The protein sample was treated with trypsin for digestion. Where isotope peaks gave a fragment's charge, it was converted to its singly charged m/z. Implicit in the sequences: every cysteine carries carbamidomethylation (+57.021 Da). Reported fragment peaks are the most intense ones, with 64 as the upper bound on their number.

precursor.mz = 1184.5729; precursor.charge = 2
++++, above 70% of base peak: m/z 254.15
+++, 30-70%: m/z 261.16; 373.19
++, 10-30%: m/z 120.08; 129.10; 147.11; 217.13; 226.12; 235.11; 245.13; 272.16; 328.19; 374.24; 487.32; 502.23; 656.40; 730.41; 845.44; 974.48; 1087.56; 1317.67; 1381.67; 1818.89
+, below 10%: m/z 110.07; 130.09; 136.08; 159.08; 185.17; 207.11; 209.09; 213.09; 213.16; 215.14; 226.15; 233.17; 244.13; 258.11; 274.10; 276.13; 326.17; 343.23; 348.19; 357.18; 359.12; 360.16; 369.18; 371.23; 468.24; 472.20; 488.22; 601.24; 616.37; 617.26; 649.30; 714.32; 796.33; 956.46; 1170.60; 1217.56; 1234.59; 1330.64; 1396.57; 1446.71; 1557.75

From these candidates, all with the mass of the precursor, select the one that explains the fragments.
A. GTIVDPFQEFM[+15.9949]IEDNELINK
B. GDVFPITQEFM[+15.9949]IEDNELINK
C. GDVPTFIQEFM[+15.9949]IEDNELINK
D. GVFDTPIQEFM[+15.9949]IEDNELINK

A

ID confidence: 99%
Labelled peaks:
120.08 → imm(F)
129.10 → y1-H2O
130.09 → y1-NH3
147.11 → y1
159.08 → b2
185.17 → int(IV-CO)
213.09 → int(DP)
213.16 → int(IV)
215.14 → int(TI)
217.13 → int(PF-CO)
244.13 → y2-NH3
245.13 → int(PF)
254.15 → b3-H2O
258.11 → int(QE)
261.16 → y2
272.16 → b3
276.13 → int(FQ)
328.19 → int(IVD)
343.23 → a4
357.18 → int(NEL)
359.12 → int(EDN)
360.16 → int(DPF)
371.23 → b4
373.19 → int(PFQ)
374.24 → y3
468.24 → b5-H2O
472.20 → int(IEDN)
487.32 → y4
488.22 → int(DPFQ)
502.23 → int(PFQE)
616.37 → y5
649.30 → int(PFQEF)
730.41 → y6
845.44 → y7
956.46 → y8-H2O
974.48 → y8
1087.56 → y9
1170.60 → y10-CH4SO
1217.56 → y10-NH3
1234.59 → y10
1317.67 → y11-CH4SO
1381.67 → y11
1446.71 → y12-CH4SO
1818.89 → y15-CH4SO